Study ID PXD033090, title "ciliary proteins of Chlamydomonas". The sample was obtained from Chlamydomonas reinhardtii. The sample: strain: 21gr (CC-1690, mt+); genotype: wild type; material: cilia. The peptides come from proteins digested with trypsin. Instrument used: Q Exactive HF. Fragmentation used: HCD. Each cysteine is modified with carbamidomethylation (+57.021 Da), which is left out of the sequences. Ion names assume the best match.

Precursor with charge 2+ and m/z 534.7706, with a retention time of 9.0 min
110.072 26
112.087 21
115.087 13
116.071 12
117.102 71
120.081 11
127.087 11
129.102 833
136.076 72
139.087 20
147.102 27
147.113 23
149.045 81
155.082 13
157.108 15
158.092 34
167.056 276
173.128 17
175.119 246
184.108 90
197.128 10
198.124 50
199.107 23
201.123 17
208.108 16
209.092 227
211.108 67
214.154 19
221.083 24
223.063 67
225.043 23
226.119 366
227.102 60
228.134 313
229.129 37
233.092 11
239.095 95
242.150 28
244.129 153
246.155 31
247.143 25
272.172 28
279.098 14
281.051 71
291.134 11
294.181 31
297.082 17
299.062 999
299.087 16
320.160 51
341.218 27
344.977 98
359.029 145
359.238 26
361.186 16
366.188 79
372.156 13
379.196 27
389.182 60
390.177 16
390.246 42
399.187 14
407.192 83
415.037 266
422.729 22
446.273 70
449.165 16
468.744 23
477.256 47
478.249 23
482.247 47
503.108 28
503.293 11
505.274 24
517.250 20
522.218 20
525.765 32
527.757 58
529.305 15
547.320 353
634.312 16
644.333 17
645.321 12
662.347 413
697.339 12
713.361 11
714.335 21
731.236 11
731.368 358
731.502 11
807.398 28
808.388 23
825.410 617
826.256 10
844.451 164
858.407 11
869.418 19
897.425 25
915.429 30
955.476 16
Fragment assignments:
mz,ion
175.119,y1
246.155,y2
359.238,y3
446.273,y4
547.320,y5
662.347,y6
825.410,y7
477.256,y8(2+)
244.129,b2
407.192,b3
522.218,b4
157.108,y1-H2O
158.092,y1-NH3
229.129,y2-NH3
529.305,y5-H2O
644.333,y6-H2O
645.321,y6-NH3
807.398,y7-H2O
808.388,y7-NH3
468.744,y8-NH3(2+)
226.119,b2-H2O
227.102,b2-NH3
389.182,b3-H2O
379.196,a3
525.765,precursor-H2O(2+)
112.087,Imm-R-NH3
136.076,Imm-Y
Leading candidate: DKYDTSIAR
Assignment confidence: 99%
Chemical formula: C45H73N13O17; Monoisotopic mass: 1067.5247 Da; Mass error: +1.8 ppm; Backbone bonds with an ion: 8 of 8; Protein match: Dynein-1-beta heavy chain, flagellar inner arm I1 complex (DHC10, Q9MBF8); Residues: 3338-3346; Protein's organism: Chlamydomonas reinhardtii